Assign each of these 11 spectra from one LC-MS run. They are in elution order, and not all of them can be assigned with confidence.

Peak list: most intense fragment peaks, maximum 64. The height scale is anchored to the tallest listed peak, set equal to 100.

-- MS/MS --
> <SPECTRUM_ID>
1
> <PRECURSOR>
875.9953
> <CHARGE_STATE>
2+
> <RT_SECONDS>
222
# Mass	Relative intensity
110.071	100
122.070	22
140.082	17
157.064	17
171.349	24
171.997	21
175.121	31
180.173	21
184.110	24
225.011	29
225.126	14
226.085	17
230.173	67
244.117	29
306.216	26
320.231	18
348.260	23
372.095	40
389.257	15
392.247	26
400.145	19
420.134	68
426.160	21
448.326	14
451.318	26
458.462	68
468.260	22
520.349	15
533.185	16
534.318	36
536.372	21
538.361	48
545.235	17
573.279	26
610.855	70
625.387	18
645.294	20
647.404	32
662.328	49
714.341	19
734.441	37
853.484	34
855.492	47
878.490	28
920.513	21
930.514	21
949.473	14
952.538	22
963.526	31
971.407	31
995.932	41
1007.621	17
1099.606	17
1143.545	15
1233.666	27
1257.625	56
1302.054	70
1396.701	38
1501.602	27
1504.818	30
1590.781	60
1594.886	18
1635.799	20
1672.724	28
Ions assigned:
451.318 → y1 +K[+304.2071]
538.361 → y2 +S
625.387 → y3 +S
930.514 → y6 +GTF
647.404 → b3 +[+304.2071]-TIQ
734.441 → b4 +S
878.490 → b6 +SG
520.349 → y2-H2O
855.492 → y5-H2O
Best match: [+304.2071]-TIQSSGTFSSK[+304.2071], probability 0.85
Precursor mass error: +0.1 ppm
Bond coverage: 7 of 10
Observed mass: 1749.976 Da

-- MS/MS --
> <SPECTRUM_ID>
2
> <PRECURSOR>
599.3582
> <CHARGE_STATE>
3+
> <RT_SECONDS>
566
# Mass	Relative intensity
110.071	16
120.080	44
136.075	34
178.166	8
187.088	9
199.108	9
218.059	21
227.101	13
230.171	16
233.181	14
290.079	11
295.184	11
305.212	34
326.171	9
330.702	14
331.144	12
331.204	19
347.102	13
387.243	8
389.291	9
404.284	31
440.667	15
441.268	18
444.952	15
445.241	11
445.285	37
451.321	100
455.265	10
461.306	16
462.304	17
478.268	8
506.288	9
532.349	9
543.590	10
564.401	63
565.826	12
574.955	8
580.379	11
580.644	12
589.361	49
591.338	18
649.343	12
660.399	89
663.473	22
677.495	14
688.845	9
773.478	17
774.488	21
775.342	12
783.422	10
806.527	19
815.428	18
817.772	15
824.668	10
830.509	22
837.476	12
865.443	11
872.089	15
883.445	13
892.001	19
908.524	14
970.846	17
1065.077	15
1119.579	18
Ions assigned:
451.321 → y1 +K[+304.2071]
564.401 → y2 +L
677.495 → y3 +L
806.527 → y4 +E
404.284 → b1 +[+304.2071]-V
461.306 → b2 +G
532.349 → b3 +A
589.361 → b4 +G
660.399 → b5 +A
773.478 → b6 +I
830.509 → b7 +G
1119.579 → b9 +C[+57.0215]E
331.144 → int(IGC[+57.0215])
347.102 → int(GC[+57.0215]E)
305.212 → whole tag
Best match: [+304.2071]-VGAGAIGC[+57.0215]ELLK[+304.2071], probability 0.99
Precursor mass error: +0.3 ppm
Bond coverage: 11 of 11
Observed mass: 1795.053 Da

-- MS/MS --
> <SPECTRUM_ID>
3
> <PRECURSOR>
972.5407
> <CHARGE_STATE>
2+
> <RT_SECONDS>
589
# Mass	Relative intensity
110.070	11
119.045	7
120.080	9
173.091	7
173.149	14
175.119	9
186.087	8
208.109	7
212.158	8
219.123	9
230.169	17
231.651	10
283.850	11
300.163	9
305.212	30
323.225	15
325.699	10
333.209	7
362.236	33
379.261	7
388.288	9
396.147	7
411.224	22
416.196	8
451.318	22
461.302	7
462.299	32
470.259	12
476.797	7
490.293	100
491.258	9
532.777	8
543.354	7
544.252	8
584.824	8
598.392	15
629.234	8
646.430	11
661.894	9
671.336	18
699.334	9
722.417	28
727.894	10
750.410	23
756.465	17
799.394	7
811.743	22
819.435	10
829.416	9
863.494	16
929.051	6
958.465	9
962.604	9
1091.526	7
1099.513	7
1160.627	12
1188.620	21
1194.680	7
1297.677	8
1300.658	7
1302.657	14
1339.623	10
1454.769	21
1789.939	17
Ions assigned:
451.318 → y1 +K[+304.2071]
598.392 → y2 +F
756.465 → y4 +GT
1194.680 → y8
1454.769 → y10 +PY
727.894 → y10++
362.236 → b1 +[+304.2071]-G
490.293 → b2 +Q
750.410 → b4 +PY
863.494 → b5 +I
1188.620 → b8 +D[-18.0106]EV
532.777 → y7-NH3++
462.299 → a2
722.417 → a4
1160.627 → a8
699.334 → int(PYID[-18.0106]EV)
120.080 → imm. F
305.212 → whole tag
Best match: [+304.2071]-GQPYID[-18.0106]EVGTFK[+304.2071], probability 0.45; [+304.2071]-GQPYIDE[-18.0106]VGTFK[+304.2071], probability 0.45
Observed mass: 1943.067 Da

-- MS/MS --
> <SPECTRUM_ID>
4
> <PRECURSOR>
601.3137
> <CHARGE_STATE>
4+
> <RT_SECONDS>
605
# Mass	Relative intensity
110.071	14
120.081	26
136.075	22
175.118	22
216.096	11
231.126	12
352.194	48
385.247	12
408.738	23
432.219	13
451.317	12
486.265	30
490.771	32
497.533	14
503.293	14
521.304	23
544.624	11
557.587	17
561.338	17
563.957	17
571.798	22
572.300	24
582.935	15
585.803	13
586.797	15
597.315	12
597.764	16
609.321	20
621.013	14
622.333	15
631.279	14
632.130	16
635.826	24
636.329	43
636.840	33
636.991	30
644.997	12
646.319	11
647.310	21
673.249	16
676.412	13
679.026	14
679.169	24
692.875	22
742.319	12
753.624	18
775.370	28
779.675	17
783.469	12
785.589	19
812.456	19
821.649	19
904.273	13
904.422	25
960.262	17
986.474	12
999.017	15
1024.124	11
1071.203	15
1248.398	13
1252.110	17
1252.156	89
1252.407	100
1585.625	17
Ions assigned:
175.118 → y1 +R
432.219 → y3 +EQ
647.310 → y5 +SQ
775.370 → y7 +GA
904.422 → y8 +E
352.194 → b3++ +[+304.2071]-NFH
408.738 → b4++ +I
571.798 → b6++ +YY
635.826 → b7++ +Q
216.096 → int(GAS)
110.071 → imm. H
120.081 → imm. F
136.075 → imm. Y
572.300 → b6++ isotope
636.329 → b7++ isotope
Best match: [+304.2071]-NFHIYYQLLEGASQEQR picked at isotope +2, probability 0.99
Bond coverage: 9 of 16
Observed mass: 2401.226 Da (M+2 peak)

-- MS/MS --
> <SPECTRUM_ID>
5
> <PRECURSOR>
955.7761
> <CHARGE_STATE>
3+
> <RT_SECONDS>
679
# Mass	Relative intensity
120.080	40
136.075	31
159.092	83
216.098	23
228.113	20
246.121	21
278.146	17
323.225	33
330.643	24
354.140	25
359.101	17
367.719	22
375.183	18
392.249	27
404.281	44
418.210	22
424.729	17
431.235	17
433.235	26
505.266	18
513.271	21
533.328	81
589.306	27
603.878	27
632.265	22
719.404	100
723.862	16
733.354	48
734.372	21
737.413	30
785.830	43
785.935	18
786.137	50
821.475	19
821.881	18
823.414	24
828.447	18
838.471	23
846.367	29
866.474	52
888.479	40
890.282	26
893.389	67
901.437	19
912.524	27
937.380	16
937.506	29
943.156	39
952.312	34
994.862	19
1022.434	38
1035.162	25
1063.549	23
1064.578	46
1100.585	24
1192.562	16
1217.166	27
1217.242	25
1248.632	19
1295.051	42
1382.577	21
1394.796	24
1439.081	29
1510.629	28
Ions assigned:
431.235 → y3 +QQR
589.306 → y5 +GT
733.354 → y7 +GS
893.389 → y8 +C[+57.0215]
1022.434 → y9 +E
1382.577 → y12 +C[+57.0215]SI
1510.629 → y13 +Q
404.281 → b1 +[+304.2071]-V
533.328 → b2 +E
719.404 → b3 +W
866.474 → b4 +F
937.506 → b5 +A
1063.549 → b7-H2O
838.471 → a4
216.098 → int(AGS)
120.080 → imm. F
159.092 → imm. W
Best match: [+304.2071]-VEWFAGSWSQC[+57.0215]SIEC[+57.0215]GSGTQQR picked at isotope +1, probability 0.99
Bond coverage: 12 of 21
Observed mass: 2864.306 Da (M+1 peak)

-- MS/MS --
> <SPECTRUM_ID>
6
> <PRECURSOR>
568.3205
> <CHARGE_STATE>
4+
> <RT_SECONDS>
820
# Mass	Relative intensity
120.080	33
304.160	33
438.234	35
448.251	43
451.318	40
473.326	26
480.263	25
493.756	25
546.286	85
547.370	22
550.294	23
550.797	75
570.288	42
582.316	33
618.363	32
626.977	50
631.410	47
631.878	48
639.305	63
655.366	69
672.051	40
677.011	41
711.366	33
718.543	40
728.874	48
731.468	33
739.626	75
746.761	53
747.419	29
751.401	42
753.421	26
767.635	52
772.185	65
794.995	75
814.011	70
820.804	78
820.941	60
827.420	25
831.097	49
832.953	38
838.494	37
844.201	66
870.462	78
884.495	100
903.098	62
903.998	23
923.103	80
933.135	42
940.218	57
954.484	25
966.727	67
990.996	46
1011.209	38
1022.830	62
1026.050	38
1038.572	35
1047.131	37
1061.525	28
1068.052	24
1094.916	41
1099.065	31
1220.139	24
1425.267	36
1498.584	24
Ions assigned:
304.160 → y2 +ER
546.286 → y4 +LE
493.756 → b6++
550.294 → b7++ +I
655.366 → b9++ +PL
753.421 → b11-H2O++
550.797 → b7++ isotope
Best match: [+304.2071]-IAAEHC[+57.0215]IPLLTSLLEER picked at isotope +1, probability 0.30
Observed mass: 2269.253 Da (M+1 peak)

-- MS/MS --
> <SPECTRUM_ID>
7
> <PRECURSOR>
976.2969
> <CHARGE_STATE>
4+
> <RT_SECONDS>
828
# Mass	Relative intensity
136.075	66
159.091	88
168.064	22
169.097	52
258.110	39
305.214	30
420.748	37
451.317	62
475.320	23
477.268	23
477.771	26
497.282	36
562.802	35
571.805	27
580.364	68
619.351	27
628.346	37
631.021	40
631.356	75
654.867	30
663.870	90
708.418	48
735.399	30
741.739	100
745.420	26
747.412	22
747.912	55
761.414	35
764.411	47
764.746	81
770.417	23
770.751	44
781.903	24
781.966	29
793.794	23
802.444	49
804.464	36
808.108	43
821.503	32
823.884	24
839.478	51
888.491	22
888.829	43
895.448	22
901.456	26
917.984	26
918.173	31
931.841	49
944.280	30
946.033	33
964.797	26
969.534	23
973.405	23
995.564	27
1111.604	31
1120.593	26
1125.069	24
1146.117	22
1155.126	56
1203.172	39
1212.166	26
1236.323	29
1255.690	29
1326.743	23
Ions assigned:
451.317 → y1 +K[+304.2071]
580.364 → y2 +E
708.418 → y3 +Q
821.503 → y4 +L
995.564 → y6 +SS
619.351 → y8++ +EI
946.033 → b12++
631.021 → b12+++
1111.604 → b15++ +MSL
1155.126 → b16++ +S
770.417 → b16+++
808.108 → b17+++ +L
888.491 → b19+++ +LQ
1146.117 → b16-H2O++
305.214 → whole tag
631.356 → b12+++ isotope
770.751 → b16+++ isotope
888.829 → b19+++ isotope
Best match: [+304.2071]-RLESNK[+304.2071]PAGDVDMSLSLLQEISSLQEK[+304.2071] picked at isotope +2, probability 0.90
Bond coverage: 10 of 26
Observed mass: 3901.158 Da (M+2 peak)

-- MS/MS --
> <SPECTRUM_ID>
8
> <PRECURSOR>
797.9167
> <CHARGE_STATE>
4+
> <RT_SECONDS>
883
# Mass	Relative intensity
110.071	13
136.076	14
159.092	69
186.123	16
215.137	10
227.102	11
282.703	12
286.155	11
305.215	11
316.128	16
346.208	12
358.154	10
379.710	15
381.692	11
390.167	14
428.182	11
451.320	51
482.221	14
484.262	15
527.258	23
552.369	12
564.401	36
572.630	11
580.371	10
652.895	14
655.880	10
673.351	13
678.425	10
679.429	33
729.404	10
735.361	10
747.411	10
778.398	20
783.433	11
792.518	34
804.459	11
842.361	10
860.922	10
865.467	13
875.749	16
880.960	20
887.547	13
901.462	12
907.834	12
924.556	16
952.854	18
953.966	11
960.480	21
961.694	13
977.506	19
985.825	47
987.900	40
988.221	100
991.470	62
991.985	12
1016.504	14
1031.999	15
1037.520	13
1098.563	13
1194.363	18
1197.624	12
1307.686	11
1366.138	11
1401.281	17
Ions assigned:
451.320 → y1 +K[+304.2071]
564.401 → y2 +L
282.703 → y2++
679.429 → y3 +D
792.518 → y4 +L
1098.563 → b6
1197.624 → b7 +V
991.470 → b14++
860.922 → b12-H2O++
1031.999 → b15-H2O++
110.071 → imm. H
136.076 → imm. Y
159.092 → imm. W
305.215 → whole tag
Best match: [+304.2071]-YLAEWMVHGYPSENVWELDLK[+304.2071] picked at isotope +1, probability 0.90
Bond coverage: 7 of 20
Observed mass: 3187.638 Da (M+1 peak)

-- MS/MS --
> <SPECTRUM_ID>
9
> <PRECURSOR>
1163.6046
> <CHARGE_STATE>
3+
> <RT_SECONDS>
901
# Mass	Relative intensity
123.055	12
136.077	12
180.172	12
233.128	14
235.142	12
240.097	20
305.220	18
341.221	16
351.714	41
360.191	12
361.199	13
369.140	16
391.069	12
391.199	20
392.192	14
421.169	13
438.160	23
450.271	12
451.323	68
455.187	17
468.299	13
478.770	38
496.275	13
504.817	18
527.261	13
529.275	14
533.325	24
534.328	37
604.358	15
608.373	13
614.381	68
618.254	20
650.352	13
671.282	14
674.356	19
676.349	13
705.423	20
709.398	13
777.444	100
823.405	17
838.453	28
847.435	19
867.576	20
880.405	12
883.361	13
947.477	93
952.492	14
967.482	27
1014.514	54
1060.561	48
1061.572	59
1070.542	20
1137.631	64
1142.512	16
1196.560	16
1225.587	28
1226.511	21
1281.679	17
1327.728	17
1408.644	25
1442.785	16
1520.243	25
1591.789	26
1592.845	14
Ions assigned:
451.323 → y1 +K[+304.2071]
614.381 → y2 +Y
777.444 → y3 +Y
650.352 → y7++
1591.789 → y9 +EY
533.325 → b2 +[+304.2071]-ID
604.358 → b3 +A
947.477 → b6 +PMD
1060.561 → b7 +I
1327.728 → b10 +PGL
360.191 → int(PYV)
421.169 → int(QEY)
136.077 → imm. Y
1061.572 → b7 isotope
Best match: [+304.2071]-IDAPMDIPGLNLSQQEYYPYVYYK[+304.2071], probability 0.90
Precursor mass error: +1.4 ppm
Bond coverage: 10 of 23
Observed mass: 3487.792 Da

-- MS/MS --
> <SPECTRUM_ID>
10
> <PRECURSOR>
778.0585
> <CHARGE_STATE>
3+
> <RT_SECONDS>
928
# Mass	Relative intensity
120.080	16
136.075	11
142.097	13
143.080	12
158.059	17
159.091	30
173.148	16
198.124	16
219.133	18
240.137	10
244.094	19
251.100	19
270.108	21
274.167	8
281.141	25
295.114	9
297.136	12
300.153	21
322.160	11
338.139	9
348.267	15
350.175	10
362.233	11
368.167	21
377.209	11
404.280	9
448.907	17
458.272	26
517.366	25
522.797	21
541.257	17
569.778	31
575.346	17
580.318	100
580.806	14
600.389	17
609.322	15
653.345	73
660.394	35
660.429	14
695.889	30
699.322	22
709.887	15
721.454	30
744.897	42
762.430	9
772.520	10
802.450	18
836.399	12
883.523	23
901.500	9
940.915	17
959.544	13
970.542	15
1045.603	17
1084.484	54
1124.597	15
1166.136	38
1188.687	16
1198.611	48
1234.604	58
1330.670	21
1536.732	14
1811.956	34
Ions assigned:
219.133 → y2 +SI
350.175 → y3 +M
362.233 → b1 +[+304.2071]-G
802.450 → b5
458.272 → b6++ +I
522.797 → b7++ +E
653.345 → b9++ +NF
709.887 → b10++ +I
120.080 → imm. F
136.075 → imm. Y
Best match: [+304.2071]-GVFHGIENFINEASYMSI, probability 0.85
Precursor mass error: +0.3 ppm
Bond coverage: 8 of 17
Observed mass: 2331.154 Da

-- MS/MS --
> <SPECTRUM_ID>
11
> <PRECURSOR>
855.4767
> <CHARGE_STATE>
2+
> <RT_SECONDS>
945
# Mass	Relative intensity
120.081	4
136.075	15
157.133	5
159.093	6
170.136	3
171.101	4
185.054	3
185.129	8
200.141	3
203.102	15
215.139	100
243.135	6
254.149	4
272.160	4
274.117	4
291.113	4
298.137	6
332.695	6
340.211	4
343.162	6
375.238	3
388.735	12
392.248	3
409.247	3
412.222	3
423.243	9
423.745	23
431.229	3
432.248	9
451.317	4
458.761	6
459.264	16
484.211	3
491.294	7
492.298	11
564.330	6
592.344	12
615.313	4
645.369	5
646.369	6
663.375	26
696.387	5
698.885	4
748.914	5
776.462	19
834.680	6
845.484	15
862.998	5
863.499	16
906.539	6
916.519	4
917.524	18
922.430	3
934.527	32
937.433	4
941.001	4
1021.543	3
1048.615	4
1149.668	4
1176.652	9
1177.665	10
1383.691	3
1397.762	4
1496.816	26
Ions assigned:
215.139 → y2 +PV
491.294 → b1 +[+304.2071]-W
592.344 → b2 +T
663.375 → b3 +A
776.462 → b4 +I
863.499 → b5 +S
934.527 → b6 +A
1176.652 → b8 +LE
645.369 → b3-H2O
845.484 → b5-H2O
916.519 → b6-H2O
906.539 → a6
157.133 → int(AI-CO)
185.129 → int(AI)
243.135 → int(LE)
254.149 → int(GVP)
272.160 → int(AIS)
136.075 → imm. Y
159.093 → imm. W
1177.665 → b8 isotope
Best match: [+304.2071]-WTAISALEYGVPV, probability 0.99
Precursor mass error: +1.6 ppm
Bond coverage: 8 of 12
Observed mass: 1708.939 Da

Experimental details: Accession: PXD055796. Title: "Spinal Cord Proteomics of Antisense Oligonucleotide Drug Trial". This sample is of Homo sapiens origin. Post-mortem spinal cord tissue from C9orf72 ALS patients treated with the antisense oligonucleotide BIIB078, untreated C9orf72 ALS cases and controls was profiled by global proteomics to assess target engagement and proteome changes. Samples were TMT-multiplexed in two batches, each fractionated offline by high-pH reversed-phase chromatography. Sample conditions: run type: fraction series; material: spinal cord tissue; extract: high-pH reversed-phase peptide fraction; fraction: 05. Digestion protease: trypsin. For these measurements the instrument was Orbitrap Astral and fragmentation was done by HCD.